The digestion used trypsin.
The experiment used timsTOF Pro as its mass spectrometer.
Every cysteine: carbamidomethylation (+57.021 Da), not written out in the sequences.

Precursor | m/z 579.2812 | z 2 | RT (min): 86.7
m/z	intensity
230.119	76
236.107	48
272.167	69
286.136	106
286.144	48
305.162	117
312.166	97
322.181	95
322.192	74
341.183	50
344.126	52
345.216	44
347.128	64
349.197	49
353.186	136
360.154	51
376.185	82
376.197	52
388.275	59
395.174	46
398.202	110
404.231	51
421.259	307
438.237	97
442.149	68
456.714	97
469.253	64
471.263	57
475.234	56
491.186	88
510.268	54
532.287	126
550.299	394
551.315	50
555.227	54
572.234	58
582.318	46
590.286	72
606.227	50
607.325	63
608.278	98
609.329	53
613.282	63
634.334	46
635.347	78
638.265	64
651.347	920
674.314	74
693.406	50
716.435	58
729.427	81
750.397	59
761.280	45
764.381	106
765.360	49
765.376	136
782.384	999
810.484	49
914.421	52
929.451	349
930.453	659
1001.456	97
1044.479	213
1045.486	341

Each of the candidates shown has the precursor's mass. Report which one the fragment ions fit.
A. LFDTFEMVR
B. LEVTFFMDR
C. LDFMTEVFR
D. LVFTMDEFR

Candidate C: LDFMTEVFR.

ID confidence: good
Fragment matches:
322.192 → y2
421.259 → y3
550.299 → y4
651.347 → y5
782.384 → y6
929.451 → y7
1044.479 → y8
376.185 → b3
608.278 → b5
305.162 → y2-NH3
404.231 → y3-NH3
532.287 → y4-H2O
764.381 → y6-H2O
765.360 → y6-NH3
456.714 → y7-NH3²⁺